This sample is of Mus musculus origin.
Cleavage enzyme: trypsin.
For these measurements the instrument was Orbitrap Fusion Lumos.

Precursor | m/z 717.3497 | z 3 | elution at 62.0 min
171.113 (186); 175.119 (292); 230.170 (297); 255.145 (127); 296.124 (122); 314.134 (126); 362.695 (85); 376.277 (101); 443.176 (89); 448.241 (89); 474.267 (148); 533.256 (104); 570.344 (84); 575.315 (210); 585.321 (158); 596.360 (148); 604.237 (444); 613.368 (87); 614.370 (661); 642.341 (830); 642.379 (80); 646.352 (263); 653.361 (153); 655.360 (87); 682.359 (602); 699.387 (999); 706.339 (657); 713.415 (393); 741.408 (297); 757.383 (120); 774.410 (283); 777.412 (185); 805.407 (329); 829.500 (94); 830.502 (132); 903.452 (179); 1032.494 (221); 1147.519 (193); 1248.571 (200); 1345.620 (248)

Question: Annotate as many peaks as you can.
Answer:
| m/z | ion |
|---|---|
| 175.12 | y1 |
| 230.17 | tag ion |
| 296.12 | internal-PTD-18 |
| 314.13 | internal-PTD |
| 443.18 | internal-PTDE |
| 448.24 | b2 |
| 474.27 | y4 |
| 575.32 | y5 |
| 585.32 | b5-64 |
| 642.34 | b6-64 |
| 646.35 | y6 |
| 706.34 | b6 |
| 741.41 | b7-64 |
| 757.38 | y7-17 |
| 774.41 | y7 |
| 777.41 | a7 |
| 805.41 | b7 |
| 903.45 | y8 |
| 1032.49 | y9 |
| 1147.52 | y10 |
| 1248.57 | y11 |
| 1345.62 | y12 |

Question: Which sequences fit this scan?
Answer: (tmt)-M(ox)ASGGGVPTDEEQATGLER - 99%